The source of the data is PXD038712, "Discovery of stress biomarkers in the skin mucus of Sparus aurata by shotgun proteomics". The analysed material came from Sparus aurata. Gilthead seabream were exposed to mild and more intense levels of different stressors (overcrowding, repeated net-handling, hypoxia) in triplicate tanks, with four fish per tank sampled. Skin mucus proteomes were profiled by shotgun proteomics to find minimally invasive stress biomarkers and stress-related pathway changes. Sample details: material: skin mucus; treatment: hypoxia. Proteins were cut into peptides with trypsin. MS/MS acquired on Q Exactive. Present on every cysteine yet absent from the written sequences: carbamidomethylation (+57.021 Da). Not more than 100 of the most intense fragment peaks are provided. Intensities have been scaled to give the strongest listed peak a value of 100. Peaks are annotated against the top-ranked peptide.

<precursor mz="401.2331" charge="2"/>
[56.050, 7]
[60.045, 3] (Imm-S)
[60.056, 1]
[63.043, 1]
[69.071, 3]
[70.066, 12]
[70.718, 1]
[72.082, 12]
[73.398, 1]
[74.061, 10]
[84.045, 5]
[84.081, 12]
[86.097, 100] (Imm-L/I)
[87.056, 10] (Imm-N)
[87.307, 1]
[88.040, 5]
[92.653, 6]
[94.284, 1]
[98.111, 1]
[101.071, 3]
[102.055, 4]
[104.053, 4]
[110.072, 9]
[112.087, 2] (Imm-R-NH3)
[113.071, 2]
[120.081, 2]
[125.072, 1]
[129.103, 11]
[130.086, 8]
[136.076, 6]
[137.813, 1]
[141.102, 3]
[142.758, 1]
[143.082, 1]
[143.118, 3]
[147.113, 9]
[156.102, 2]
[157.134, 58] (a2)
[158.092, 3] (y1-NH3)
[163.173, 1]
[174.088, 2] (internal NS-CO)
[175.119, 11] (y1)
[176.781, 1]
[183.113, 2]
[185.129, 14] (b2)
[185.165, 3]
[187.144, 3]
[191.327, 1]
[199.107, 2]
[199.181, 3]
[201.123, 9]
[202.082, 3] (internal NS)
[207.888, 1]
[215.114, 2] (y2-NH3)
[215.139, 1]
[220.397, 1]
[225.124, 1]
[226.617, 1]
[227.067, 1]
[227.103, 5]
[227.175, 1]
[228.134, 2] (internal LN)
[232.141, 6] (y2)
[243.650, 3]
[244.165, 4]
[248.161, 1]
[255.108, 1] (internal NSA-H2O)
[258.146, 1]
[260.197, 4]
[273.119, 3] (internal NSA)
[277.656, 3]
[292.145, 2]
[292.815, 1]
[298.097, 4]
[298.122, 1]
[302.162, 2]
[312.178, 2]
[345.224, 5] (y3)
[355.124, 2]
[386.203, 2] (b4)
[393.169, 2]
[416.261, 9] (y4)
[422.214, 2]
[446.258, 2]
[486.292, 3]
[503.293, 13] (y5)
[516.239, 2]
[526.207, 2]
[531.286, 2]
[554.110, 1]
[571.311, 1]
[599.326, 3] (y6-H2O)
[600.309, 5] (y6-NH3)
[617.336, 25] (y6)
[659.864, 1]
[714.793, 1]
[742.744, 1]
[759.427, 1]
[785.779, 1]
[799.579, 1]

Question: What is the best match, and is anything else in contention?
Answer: ALNSALGR
Chance of being right: 99%
Competing matches: nothing close

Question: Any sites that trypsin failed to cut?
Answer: No site was missed.

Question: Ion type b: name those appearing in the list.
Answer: b2 and b4.

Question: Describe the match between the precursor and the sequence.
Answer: The m/z calculates to 401.2325, so the error is +1.5 ppm.